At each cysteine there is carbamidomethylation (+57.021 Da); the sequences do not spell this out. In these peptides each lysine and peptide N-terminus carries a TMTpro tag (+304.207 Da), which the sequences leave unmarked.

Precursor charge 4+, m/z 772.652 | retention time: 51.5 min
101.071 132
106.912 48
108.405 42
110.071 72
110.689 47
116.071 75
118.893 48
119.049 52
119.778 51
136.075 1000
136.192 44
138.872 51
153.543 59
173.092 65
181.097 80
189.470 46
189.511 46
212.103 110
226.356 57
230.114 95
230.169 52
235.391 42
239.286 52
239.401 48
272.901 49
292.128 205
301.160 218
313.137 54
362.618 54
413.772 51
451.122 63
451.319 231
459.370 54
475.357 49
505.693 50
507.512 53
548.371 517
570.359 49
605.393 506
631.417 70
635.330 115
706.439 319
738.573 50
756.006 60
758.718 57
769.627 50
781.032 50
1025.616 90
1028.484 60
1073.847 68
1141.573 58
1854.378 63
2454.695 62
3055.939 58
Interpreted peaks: y1 451.319, y2 548.371, y3 605.393, y4 706.439, b3 635.330, b6 1028.484, b7 1141.573, QT-H2O internal 212.103, QT internal 230.114, YQ internal 292.128, imm Q 101.071, imm H 110.071, imm Y 136.075
Call: NTDYTELHQQNTDLIYQTGPK (confidence 0.90)
Modified residues: only the fixed ones; Theoretical neutral mass: 3086.5806 Da; Bond coverage: 7 of 20; Protein match: Golgin subfamily A member 5 (GOLGA5, Q8TBA6); Residues: 39-59; Stretches of unproven order: N1-D3, Y4-E6, H8-Q17

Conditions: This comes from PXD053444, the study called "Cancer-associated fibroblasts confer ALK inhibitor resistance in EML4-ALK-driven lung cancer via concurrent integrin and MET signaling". The sample material stems from Homo sapiens. The sample: run type: fraction series; extract: whole proteome (no phospho-enrichment); tmt channels: vehicle (DMSO) or ALK inhibitor (AL1), monoculture or coculture with fibroblasts, 4 replicates each; fraction: 11. The digestion used trypsin. Spectra were recorded on Q Exactive using HCD fragmentation.